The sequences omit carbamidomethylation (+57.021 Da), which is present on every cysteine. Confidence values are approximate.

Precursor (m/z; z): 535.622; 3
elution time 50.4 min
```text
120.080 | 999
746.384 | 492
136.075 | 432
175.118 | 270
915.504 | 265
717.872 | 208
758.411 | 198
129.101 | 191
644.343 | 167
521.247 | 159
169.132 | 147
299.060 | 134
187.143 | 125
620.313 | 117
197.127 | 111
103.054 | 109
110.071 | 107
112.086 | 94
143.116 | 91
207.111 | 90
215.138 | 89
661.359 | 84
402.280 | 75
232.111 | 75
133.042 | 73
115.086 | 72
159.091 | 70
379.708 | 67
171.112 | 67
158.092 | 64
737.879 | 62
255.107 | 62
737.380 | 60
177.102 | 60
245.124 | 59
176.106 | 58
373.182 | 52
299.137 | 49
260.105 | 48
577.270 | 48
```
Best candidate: LGFTDRPVVVCVSR (prob. 0.99)
Modifications: only the fixed ones; Monoisotopic mass: 1603.8504 Da; Bond coverage: 7 of 13; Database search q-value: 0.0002; Protein match: phosphatidyl-myo-inositol dimannoside synthase (SCO2132, Q9X7Z1); Residues: 194-207
Ions assigned:
```text
120.080 | 999 immonium F
746.384 | 492 y13²⁺
136.075 | 432 ?
175.118 | 270 y1
915.504 | 265 y8
717.872 | 208 y12²⁺
758.411 | 198 ?
129.101 | 191 ?
644.343 | 167 y11²⁺
521.247 | 159 y4
169.132 | 147 int. PV-CO
299.060 | 134 ?
187.143 | 125 ?
620.313 | 117 y5
197.127 | 111 int. PV
103.054 | 109 ?
110.071 | 107 ?
112.086 | 94 immonium R-NH3
143.116 | 91 a2
207.111 | 90 ?
215.138 | 89 ?
661.359 | 84 ?
402.280 | 75 ?
232.111 | 75 int. VC-CO
133.042 | 73 immonium C(cam)
115.086 | 72 ?
159.091 | 70 ?
379.708 | 67 ?
171.112 | 67 b2
158.092 | 64 y1-NH3
737.879 | 62 y13-NH3²⁺
255.107 | 62 ?
737.380 | 60 y13-H2O²⁺
177.102 | 60 ?
245.124 | 59 y2-NH3
176.106 | 58 ?
373.182 | 52 int. TDR
299.137 | 49 ?
260.105 | 48 int. VC
577.270 | 48 ?
```

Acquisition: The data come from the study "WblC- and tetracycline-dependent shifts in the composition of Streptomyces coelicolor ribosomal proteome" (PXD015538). Source species: Streptomyces coelicolor A3(2). Experimental condition: strain: A3(2); material: 70S ribosome fraction; genotype: wild type; treatment: untreated. The protease used was trypsin. Spectra from Q Exactive, fragmentation method HCD.